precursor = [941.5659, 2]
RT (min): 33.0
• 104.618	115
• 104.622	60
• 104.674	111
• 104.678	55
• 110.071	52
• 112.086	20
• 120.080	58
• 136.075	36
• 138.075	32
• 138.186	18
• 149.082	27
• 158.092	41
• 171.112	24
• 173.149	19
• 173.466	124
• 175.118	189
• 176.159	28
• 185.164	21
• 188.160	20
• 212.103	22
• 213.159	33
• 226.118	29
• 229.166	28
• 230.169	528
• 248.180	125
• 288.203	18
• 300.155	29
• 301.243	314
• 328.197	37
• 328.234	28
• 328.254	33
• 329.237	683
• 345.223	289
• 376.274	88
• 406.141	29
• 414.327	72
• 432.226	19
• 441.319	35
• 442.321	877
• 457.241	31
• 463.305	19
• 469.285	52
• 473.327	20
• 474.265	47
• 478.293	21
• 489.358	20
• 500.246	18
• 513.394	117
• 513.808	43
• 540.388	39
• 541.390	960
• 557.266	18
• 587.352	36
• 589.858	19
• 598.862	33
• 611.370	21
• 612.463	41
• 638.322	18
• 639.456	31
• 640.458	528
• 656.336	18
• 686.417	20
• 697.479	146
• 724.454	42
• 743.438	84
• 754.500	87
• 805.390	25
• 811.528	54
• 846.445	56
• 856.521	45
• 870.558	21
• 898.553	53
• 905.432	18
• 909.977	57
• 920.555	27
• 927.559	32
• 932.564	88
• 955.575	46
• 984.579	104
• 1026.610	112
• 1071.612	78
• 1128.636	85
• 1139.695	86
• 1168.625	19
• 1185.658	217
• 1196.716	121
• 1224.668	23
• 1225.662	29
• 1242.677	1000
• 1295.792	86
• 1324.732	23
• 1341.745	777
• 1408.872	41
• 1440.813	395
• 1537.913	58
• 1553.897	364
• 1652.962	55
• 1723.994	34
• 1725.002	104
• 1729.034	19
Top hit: [TMT6plex]-VLVVGGGSGALGVIEGLR (99%)
Modifications: a TMT 6/10/11-plex tag on the N-terminus
Elemental formula: C81[13C]4H149N22[15N]O24
Precursor error: -4.1 ppm
Cleavages seen: 17 of 17
Observed mass: 1881.117 Da
Annotated peaks: imm R-NH3 = 112.09 | y_1-NH3 = 158.09 | int(LG) = 171.11 | y_1 = 175.12 | int(LV-CO) = 185.16 | int(LV) = 213.16 | intact tag = 230.17 | y_2 = 288.20 | int(IEG) = 300.16 | a_1 = 301.24 | y_3-NH3 = 328.20 | b_1 = 329.24 | y_3 = 345.22 | a_2 = 414.33 | b_2 = 442.32 | y_4-NH3 = 457.24 | y_4 = 474.27 | a_3 = 513.39 | b_3 = 541.39 | y_5 = 587.35 | a_4 = 612.46 | b_4 = 640.46 | y_6 = 686.42 | b_5 = 697.48 | y_7 = 743.44 | b_6 = 754.50 | b_7 = 811.53 | y_8 = 856.52 | a_8 = 870.56 | b_8 = 898.55 | y_9 = 927.56 | prec-H2O^2 = 932.56 | b_9 = 955.58 | y_10 = 984.58 | b_10 = 1026.61 | y_11 = 1071.61 | y_12 = 1128.64 | b_11 = 1139.70 | y_13-NH3 = 1168.63 | y_13 = 1185.66 | b_12 = 1196.72 | y_14-H2O = 1224.67 | y_14-H2O 13C = 1225.66 | y_14 = 1242.68 | b_13 = 1295.79 | y_15 = 1341.75 | b_14 = 1408.87 | y_16 = 1440.81 | b_15 = 1537.91 | y_17 = 1553.90

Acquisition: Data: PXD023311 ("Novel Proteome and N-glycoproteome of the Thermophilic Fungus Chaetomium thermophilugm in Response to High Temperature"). Biological source: Thermochaetoides thermophila. The sample: strain: CGMCC 3.17990; material: mycelium; medium: CCM medium; time: 3 days growth; temperature: 30, 50 and 55 °C mixed in one TMT set; fraction: 7. Digested with trypsin. Instrument: Q Exactive Plus, HCD.